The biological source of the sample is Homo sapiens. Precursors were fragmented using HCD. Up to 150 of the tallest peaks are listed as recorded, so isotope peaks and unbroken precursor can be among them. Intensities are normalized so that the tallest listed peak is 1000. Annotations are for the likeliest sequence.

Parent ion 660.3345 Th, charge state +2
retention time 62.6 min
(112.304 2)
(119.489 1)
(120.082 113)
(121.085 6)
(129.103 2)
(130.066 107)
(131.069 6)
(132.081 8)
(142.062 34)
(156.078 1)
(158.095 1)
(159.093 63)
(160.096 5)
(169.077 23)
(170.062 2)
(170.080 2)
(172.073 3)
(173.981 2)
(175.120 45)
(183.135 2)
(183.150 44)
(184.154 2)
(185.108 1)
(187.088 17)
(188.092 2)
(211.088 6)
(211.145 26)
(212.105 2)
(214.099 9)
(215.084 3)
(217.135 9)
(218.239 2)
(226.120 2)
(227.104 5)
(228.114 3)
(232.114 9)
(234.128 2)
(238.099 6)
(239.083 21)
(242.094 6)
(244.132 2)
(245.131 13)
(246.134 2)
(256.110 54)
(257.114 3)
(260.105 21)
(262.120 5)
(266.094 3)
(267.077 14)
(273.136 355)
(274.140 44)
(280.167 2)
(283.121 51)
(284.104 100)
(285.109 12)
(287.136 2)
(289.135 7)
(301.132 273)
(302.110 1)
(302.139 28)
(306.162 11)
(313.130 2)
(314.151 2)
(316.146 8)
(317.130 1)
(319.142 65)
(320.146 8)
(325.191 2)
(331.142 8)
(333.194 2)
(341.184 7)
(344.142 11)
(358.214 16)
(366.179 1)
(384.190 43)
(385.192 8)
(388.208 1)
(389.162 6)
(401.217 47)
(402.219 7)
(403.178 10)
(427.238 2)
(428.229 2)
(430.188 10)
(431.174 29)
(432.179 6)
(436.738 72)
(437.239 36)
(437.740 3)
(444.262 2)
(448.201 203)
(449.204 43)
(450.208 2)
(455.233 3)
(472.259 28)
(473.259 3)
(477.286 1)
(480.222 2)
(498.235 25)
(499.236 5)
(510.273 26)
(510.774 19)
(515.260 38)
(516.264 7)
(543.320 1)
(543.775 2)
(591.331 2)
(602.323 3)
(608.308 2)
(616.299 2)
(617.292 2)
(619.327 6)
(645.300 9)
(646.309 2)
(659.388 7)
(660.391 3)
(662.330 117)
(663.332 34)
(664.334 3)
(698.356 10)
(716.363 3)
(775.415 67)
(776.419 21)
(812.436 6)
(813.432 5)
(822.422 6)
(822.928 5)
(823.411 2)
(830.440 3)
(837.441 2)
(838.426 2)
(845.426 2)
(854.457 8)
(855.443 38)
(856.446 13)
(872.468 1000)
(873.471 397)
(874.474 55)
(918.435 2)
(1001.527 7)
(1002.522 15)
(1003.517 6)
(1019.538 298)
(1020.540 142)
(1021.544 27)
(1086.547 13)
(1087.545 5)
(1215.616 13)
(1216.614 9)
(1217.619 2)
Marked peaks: 872.468 y7 | 873.471 y7 M+1 | 273.136 a2 | 1019.538 y8 | 301.132 b2 | 448.201 b3 | 1020.540 y8 M+1 | 662.330 y5 | 120.082 F immonium | 284.104 b2-NH3 | 436.738 y7 2+ | 775.415 y6 | 159.093 W immonium | 874.474 y7 M+2 | 283.121 b2-H2O | 401.217 y3 | 175.120 y1 | 183.150 internal PI-CO | 274.140 a2 M+1 | 449.204 b3 M+1 | 384.190 y3-NH3 | 515.260 y4 | 855.443 y7-NH3 | 437.239 y7 2+ M+1 | 663.332 y5 M+1 | 431.174 b3-NH3 | 472.259 internal PIFN | 1021.544 y8 M+2 | 510.273 y8 2+ | 211.145 internal PI | 498.235 y4-NH3 | 776.419 y6 M+1 | 510.774 y8 2+ M+1 | 358.214 internal FPI | 856.446 y7-NH3 M+1 | 245.131 internal FP | 285.109 b2-NH3 M+1 | 698.356 internal PIFNPE | 430.188 b3-H2O | 217.135 internal FP-CO | 645.300 y5-NH3 | 385.192 y3-NH3 M+1 | 854.457 y7-H2O | 1001.527 y8-H2O | 516.264 y4 M+1 | 402.219 y3 M+1 | 121.085 F immonium M+1 | 432.179 b3-NH3 M+1 | 227.104 internal PE | 262.120 internal FN | 499.236 y4-NH3 M+1 | 160.096 W immonium M+1 | 473.259 internal PIFN M+1 | 664.334 y5 M+2 | 437.740 y7 2+ M+2 | 212.105 internal NP | 450.208 b3 M+2 | 646.309 y5-NH3 M+1 | 428.229 y7-NH3 2+ | 287.136 y2-NH3 | 184.154 internal PI-CO M+1 | 246.134 internal FP M+1 | 388.208 y6 2+ | 158.095 y1-NH3
Rank 1: NWFPIFNPER
Confidence: 0.99
Calculated monoisotopic mass: 1318.6459 Da; Explained intensity: 85%; Species: Homo sapiens; Measured neutral mass: 1318.654 Da; Stretches of unproven order: N1-W2, P8-E9